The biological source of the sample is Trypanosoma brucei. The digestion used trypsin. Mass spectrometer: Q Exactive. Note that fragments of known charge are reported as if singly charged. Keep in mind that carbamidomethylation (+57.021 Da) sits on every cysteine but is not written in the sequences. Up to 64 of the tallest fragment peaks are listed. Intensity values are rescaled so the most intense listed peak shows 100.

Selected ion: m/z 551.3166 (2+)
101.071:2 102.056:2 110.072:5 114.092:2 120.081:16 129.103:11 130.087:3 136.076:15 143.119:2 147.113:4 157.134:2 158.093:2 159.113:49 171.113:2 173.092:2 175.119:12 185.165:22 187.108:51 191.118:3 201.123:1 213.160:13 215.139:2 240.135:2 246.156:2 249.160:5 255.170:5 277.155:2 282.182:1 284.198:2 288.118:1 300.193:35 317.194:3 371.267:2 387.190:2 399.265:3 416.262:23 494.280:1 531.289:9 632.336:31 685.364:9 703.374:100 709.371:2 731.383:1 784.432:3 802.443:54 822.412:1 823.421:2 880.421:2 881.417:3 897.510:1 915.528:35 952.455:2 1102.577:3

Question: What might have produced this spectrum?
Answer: SVLVATDVAAR
Conf.: 0.99

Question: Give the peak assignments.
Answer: 143.119 (internal VA-CO), 158.093 (y1-NH3), 159.113 (a2), 171.113 (internal VA), 173.092 (internal AT), 175.119 (y1), 185.165 (internal VL-CO), 187.108 (b2), 213.160 (internal VL), 246.156 (y2), 282.182 (b3-H2O), 284.198 (internal LVA), 288.118 (internal ATD), 300.193 (b3), 317.194 (y3), 371.267 (a4), 387.190 (internal VATD), 399.265 (b4), 416.262 (y4), 531.289 (y5), 632.336 (y6), 685.364 (y7-H2O), 703.374 (y7), 784.432 (y8-H2O), 802.443 (y8), 897.510 (y9-H2O), 915.528 (y9)

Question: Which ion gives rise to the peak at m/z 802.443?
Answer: m/z 802.443 = y8; the last 8 residues (VATDVAAR), charge 1+.

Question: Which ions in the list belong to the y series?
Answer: y1, y2, y3, y4, y5, y6, y7, y8 and y9.

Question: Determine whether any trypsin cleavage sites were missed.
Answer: No, none.